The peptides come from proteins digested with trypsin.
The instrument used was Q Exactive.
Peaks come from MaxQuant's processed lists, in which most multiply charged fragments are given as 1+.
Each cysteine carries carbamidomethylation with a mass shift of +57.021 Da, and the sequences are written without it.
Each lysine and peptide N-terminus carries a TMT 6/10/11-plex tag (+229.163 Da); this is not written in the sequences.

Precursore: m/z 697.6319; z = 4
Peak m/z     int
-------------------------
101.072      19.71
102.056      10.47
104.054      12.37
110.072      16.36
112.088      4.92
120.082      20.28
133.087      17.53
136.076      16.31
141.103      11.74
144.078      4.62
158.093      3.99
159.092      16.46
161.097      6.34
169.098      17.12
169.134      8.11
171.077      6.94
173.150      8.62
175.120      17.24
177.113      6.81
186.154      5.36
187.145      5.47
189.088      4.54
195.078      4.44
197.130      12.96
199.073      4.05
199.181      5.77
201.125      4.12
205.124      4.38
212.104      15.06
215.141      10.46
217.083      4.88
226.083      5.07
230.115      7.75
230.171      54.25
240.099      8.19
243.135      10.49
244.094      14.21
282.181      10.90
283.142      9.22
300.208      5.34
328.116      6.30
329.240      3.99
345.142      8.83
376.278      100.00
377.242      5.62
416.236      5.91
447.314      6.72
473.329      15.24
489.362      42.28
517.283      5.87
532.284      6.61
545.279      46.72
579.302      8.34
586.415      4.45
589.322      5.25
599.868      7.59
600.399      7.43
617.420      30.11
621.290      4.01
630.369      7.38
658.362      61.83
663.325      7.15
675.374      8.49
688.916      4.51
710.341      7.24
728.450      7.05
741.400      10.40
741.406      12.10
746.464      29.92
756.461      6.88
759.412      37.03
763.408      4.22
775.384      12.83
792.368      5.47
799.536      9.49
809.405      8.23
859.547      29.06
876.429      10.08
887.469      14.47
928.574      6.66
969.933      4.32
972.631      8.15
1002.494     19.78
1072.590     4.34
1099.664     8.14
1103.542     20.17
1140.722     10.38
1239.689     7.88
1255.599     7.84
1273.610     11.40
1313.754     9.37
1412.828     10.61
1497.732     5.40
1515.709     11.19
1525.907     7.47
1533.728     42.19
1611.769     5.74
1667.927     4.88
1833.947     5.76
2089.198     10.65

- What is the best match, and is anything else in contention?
  GEEITQDTSTLENPAILEQLK [confident]

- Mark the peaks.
  - Q immonium, 101.072
- E immonium, 102.056
- internal-PA-CO, 141.103
- internal-PA, 169.098
- internal-TS-H2O, 171.077
- internal-IT-CO, 187.145
- internal-TS, 189.088
- internal-IT-H2O, 197.130
- internal-DT-H2O, 199.073
- internal-NP, 212.104
- internal-IT, 215.141
- internal-DT, 217.083
- internal-TQ, 230.115
- cleaved tag, 230.171
- internal-EI, 243.135
- internal-QD, 244.094
- internal-PAI, 282.181
- internal-NPA, 283.142
- internal-TQD, 345.142
- y1, 376.278
- b2, 416.236
- y2, 489.362
- a3, 517.283
- b3, 545.279
- y3-NH3, 600.399
- y3, 617.420
- a4, 630.369
- b4, 658.362
- y4-H2O, 728.450
- b5-H2O, 741.400
- y4, 746.464
- b5, 759.412
- y5, 859.547
- b6, 887.469
- y6, 972.631
- b7, 1002.494
- b8, 1103.542
- y8, 1140.722
- b10-H2O, 1273.610
- y13-NH3, 1667.927

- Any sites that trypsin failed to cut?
  None.